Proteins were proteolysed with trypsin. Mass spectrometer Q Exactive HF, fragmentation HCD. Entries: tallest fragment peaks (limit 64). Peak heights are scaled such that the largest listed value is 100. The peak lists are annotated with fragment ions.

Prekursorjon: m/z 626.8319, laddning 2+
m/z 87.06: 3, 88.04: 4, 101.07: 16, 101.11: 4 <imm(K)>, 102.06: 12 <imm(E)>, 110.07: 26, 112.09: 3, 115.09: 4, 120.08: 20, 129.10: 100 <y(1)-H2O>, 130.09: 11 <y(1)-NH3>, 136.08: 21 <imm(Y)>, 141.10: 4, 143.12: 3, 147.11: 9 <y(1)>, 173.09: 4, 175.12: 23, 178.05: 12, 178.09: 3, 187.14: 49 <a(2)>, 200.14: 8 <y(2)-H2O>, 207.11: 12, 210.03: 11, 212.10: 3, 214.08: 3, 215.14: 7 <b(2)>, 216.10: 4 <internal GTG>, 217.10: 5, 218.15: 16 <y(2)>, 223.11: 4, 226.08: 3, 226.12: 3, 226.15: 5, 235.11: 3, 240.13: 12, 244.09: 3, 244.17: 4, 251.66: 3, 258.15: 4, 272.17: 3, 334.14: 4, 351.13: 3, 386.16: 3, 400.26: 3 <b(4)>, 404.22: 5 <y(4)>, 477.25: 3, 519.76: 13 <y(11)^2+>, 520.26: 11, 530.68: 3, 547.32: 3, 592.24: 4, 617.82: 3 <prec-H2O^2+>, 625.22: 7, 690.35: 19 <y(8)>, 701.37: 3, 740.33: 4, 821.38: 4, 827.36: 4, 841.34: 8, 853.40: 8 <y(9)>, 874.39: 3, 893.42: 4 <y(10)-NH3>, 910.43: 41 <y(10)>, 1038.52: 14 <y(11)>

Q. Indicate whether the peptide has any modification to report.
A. No, none to report.

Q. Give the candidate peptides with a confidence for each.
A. TIKGYGTGAGEAK (confidence 0.99)

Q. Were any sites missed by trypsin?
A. 1: after K3.

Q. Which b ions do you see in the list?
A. b2 and b4.

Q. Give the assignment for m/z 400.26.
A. The signal at m/z 400.26 corresponds to b(4), namely the first 4 residues (TIKG), charge 1+.